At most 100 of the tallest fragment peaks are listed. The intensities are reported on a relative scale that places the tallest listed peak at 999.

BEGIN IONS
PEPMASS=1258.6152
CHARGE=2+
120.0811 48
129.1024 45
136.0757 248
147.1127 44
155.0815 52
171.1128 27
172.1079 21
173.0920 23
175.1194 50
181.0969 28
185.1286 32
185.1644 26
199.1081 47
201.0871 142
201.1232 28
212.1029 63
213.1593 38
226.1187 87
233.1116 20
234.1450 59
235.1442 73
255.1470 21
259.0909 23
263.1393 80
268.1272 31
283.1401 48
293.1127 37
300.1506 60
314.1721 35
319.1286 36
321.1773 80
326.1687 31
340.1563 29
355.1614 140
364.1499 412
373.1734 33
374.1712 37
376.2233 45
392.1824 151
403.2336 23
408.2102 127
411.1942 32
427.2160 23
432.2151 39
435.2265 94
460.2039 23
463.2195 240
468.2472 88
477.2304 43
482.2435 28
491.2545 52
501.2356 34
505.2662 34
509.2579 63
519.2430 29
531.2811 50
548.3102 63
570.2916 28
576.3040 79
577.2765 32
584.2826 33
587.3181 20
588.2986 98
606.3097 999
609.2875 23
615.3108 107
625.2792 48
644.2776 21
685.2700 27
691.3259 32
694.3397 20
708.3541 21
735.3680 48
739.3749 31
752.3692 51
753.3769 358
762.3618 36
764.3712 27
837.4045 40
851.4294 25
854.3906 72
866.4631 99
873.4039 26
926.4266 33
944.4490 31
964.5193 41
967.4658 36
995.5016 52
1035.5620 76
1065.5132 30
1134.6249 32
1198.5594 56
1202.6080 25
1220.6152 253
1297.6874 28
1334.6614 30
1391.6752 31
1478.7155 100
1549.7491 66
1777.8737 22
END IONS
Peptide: AEYVLYDLASGNPQELFPTSSSK
ID confidence: secure
Chemical formula: C113H170N26O39
Monoisotopic mass: 2515.2118 Da
Error: +1.6 ppm
Share of listed intensity explained: 75%
Backbone bonds with an ion: 20 of 22
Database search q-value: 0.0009
Taxon: Spodoptera frugiperda
Precursor neutral mass: 2515.216 Da
Order taken from the database: A1-E2, P13-Q14
Peak assignments: imm F = 120.0811; y1-H2O = 129.1024; imm Y = 136.0757; y1 = 147.1127; internal PT-CO = 171.1128; a2 = 173.0920; internal PT-H2O = 181.0969; internal LA = 185.1286; internal VL-CO = 185.1644; internal PT = 199.1081; b2 = 201.0871; internal NP = 212.1029; internal VL = 213.1593; internal PQ = 226.1187; y2 = 234.1450; internal YV-CO = 235.1442; internal YV = 263.1393; internal EY = 293.1127; y3 = 321.1773; internal PQE = 355.1614; b3 = 364.1499; internal PTSS = 373.1734; internal EYV-H2O = 374.1712; internal YVL = 376.2233; internal EYV = 392.1824; y4 = 408.2102; a4 = 435.2265; internal PTSSS = 460.2039; b4 = 463.2195; internal PQEL = 468.2472; internal EYVL = 505.2662; y5 = 509.2579; a5 = 548.3102; b5 = 576.3040; y6-H2O = 588.2986; y6 = 606.3097; internal PQELF = 615.3108; y7-H2O = 735.3680; b6 = 739.3749; y7 = 753.3769; b7 = 854.3906; y8 = 866.4631; y9 = 995.5016; y11-H2O = 1202.6080; y11 = 1220.6152; y12 = 1334.6614; y13 = 1391.6752; y14 = 1478.7155; y15 = 1549.7491; y17 = 1777.8737

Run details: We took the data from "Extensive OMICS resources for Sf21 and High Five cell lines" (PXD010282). The study's record names Spodoptera frugiperda and Trichoplusia ni. Sample conditions: strain: Sf21; material: cells; extract: tryptic peptides, high pH reversed-phase prefractionated; method: MaxQuant Andromeda peak list, HCD FTMS. The protein sample was treated with trypsin for digestion. These are deconvoluted peaks, so an ion of higher charge, the precursor included, can appear at its 1+ m/z.